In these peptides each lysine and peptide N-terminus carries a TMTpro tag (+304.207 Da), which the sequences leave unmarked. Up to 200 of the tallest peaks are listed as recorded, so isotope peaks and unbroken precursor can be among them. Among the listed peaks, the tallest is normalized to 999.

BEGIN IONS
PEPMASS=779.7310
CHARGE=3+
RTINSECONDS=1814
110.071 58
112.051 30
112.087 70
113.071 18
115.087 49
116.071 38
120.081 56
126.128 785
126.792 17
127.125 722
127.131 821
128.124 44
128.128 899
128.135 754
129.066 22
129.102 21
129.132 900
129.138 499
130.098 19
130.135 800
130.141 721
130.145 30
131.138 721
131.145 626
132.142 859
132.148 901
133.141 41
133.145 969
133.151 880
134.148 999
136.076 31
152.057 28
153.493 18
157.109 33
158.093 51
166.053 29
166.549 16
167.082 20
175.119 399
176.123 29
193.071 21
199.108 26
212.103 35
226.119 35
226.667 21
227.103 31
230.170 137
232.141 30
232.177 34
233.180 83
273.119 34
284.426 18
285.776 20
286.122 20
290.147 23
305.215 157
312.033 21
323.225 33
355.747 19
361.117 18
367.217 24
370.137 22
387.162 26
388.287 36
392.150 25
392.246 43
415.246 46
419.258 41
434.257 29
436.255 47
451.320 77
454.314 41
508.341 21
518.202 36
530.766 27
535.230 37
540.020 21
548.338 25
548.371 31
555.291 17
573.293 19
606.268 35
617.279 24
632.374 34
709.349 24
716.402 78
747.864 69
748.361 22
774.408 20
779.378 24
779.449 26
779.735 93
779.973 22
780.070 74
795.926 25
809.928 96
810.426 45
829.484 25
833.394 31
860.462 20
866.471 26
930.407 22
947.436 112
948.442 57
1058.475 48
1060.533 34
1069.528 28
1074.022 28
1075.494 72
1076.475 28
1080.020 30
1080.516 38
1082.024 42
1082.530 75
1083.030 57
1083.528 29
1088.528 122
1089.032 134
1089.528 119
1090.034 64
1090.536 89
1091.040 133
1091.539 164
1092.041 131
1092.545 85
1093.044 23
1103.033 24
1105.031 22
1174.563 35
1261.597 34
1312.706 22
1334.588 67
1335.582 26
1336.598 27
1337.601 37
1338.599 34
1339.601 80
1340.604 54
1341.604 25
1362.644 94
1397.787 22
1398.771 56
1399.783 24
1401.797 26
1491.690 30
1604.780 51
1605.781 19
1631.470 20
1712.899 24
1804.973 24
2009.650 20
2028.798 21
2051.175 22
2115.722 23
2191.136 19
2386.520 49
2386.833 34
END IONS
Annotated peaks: 175.119: y1 +R | 290.147: y2 +D | 535.230: y4 +MN | 606.268: y5 +A | 833.394: y8 +GGL | 947.436: y10 +GG | 1075.494: y11 +Q | 1174.563: y12 +V | 1261.597: y13 +S | 1362.644: y14 +T | 1491.690: y15 +E | 1604.780: y16 +L | 392.246: b1 +S | 367.217: b5^2 | 809.928: b15^2 | 866.471: b16^2 +L | 157.109: y1-18 | 158.093: y1-17 | 273.119: y2-17 | 387.162: y3-17 | 518.202: y4-17 | 930.407: y10-17 | 1058.475: y11-17 | 716.402: b5-17 | 829.484: b6-17 | 415.246: b6-17^2 | 779.735: precursor^3 | 361.117: internal MND | 112.087: Imm-R-17 | 305.215: intact tag | 126.128: reporter ion | 127.125: reporter ion | 127.131: reporter ion | 128.124: reporter ion | 128.128: reporter ion | 128.135: reporter ion | 129.132: reporter ion | 129.138: reporter ion | 130.135: reporter ion | 130.141: reporter ion | 130.145: reporter ion | 131.138: reporter ion | 131.145: reporter ion | 132.142: reporter ion | 132.148: reporter ion | 133.141: reporter ion | 133.145: reporter ion | 133.151: reporter ion | 134.148: reporter ion | 176.123: y1 M+1 | 780.070: precursor^3 M+1 | 810.426: b15^2 M+1 | 948.442: y10 M+1 | 1605.781: y16 M+1
Top candidate: SAGGRLETSVQGGGGLAMNDR
Est. probability: 99%
Not ruled out: none in contention
Modifications: only the fixed ones
Elemental formula: C88[13C]7H162N30[15N]2O34S
Precursor error: -4.9 ppm
Matched intensity: 79%
Bond coverage: 14 of 20
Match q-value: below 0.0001
Protein: Inner nuclear membrane protein Man1 (LEMD3, Q9Y2U8)
Residues: 301-321
Organism: Homo sapiens
Order taken from the database: A2-R5, M18-N19

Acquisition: Sampled organism(s): Homo sapiens. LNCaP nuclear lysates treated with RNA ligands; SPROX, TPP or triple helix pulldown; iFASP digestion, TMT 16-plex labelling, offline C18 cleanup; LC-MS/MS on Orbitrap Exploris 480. Sample conditions: strain: LNCaP; material: nuclear lysate. Cleaved with trypsin. Which instrument and fragmentation? Orbitrap Exploris 480 and HCD.